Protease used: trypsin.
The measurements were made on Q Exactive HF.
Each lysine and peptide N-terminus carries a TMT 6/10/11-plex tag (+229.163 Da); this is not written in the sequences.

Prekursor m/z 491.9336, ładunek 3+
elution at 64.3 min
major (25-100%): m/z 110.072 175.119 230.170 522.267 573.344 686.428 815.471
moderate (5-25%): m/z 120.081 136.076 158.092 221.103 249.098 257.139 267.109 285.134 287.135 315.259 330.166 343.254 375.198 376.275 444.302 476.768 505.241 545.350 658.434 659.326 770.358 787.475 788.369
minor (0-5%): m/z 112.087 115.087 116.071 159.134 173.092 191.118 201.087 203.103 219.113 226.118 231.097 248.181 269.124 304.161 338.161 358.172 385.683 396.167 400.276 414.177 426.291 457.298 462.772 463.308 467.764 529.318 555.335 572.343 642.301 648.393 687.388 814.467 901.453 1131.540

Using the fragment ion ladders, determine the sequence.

Since the precursor at m/z 491.9336 has charge 3+, its neutral mass is 1472.779 Da.

With water plus a proton (19.018) as the starting point, the y ladder from the C-terminus reads:
y1 175.119: +156.101 = R
y2 304.161: +129.042 = E
y3 375.198: +71.037 = A
y4 522.267: +147.069 = F
y5 659.326: +137.059 = H
y6 788.369: +129.043 = E
y7 901.453: +113.084 = L/I
y9 1131.540: +230.087 = possibly E + T
Subtract the last y ion from the whole peptide (MH+): 342.25 = L/I with the terminal +229.16

b series, N-terminal residue first, counted from a proton (1.007):
b1 343.254: +342.247 = L/I with the terminal +229.16
b2 444.302: +101.048 = T
b3 573.344: +129.042 = E
b4 686.428: +113.084 = L/I
b5 815.471: +129.043 = E

Match: ITELEHFAER, calculated mass 1472.783 Da. Note that the steps do not separate L from I.

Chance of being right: 0.99
Marked peaks:
110.072	Imm-H
573.344	b3
522.267	y4
175.119	y1
815.471	b5
230.170	intact tag
686.428	b4
659.326	y5
375.198	y3
330.166	y5++
444.302	b2
343.254	b1
545.350	a3
788.369	y6
120.081	Imm-F
285.134	HF internal
315.259	a1
787.475	a5
476.768	b6++
658.434	a4
257.139	HF-CO internal
249.098	EH-H2O internal
505.241	y4-NH3
267.109	EH internal
770.358	y6-H2O
158.092	y1-NH3
287.135	y2-NH3
555.335	b3-H2O
426.291	b2-H2O
219.113	FA internal
304.161	y2
231.097	TE internal
901.453	y7
201.087	AE internal
1131.540	y9
358.172	y3-NH3
191.118	FA-CO internal
642.301	y5-NH3
414.177	EHF internal
112.087	Imm-R-NH3
173.092	AE-CO internal
396.167	EHF-H2O internal
385.683	y6-H2O++
203.103	TE-CO internal
467.764	b6-H2O++